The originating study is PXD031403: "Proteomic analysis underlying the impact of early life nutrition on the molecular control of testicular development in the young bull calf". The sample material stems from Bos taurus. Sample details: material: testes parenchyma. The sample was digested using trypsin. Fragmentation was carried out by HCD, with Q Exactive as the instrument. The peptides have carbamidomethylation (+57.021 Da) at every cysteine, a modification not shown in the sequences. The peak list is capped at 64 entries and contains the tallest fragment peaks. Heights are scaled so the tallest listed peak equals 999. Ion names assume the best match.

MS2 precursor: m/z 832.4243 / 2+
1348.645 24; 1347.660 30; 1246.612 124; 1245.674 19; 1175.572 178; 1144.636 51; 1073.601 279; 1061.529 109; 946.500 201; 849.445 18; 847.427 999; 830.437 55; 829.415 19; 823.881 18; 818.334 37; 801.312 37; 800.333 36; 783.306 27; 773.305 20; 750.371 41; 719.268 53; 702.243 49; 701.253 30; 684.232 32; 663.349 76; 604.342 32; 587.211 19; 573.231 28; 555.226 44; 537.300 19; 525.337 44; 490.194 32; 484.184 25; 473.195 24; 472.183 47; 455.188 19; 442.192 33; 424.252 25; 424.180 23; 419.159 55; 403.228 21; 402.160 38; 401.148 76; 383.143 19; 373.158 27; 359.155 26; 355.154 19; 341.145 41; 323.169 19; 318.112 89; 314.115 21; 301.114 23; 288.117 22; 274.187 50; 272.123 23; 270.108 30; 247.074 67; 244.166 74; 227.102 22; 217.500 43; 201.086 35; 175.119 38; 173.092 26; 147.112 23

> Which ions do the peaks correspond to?
y1 at 147.112 | a2 at 173.092 | b2 at 201.086 | y2 at 244.166 | b3-H2O at 314.115 | b4-H2O at 401.148 | b4 at 419.159 | y8^2+ at 424.252 | y5 at 525.337 | y10^2+ at 537.300 | b6-H2O at 573.231 | y10 at 1073.601 | y11 at 1144.636 | y12 at 1245.674

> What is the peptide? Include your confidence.
* EAMSTAPEPPQPALPK	0.99

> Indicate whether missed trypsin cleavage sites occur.
No site was missed.

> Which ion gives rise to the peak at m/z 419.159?
m/z 419.159 represents b4, namely the first 4 residues (EAMS), charge 1+.